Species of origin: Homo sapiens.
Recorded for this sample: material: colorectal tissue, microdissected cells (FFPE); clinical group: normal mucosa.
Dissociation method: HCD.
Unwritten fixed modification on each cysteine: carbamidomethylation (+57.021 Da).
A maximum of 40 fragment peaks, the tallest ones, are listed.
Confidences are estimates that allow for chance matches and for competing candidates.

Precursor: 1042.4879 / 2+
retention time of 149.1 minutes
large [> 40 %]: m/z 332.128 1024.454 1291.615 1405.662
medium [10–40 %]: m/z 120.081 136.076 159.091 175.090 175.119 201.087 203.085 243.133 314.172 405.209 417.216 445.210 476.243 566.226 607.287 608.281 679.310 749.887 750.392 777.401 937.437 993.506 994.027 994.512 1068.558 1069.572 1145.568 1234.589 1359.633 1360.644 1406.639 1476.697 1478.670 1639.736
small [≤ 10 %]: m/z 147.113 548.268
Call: MAEIYANGPISCGIMATER (0.99)
Modifications: only the fixed ones | Molecular formula: C87H142N24O29S3 | Theoretical neutral mass: 2082.9537 Da | Mass error: +3.6 ppm | Bonds covered: 14 of 18 | Species: Homo sapiens
Marked peaks:
Y immonium	136.076
a(2)	175.090
y(1)	175.119
int AE	201.087
b(2)	203.085
int EI	243.133
int AEI	314.172
b(3)	332.128
y(3)	405.209
a(4)	417.216
b(4)	445.210
y(4)	476.243
y(5)	607.287
b(5)	608.281
b(6)	679.310
y(7)	777.401
y(8)	937.437
y(9)	1024.454
y(11)	1234.589
y(12)	1291.615
y(13)	1405.662
y(14)	1476.697
y(15)	1639.736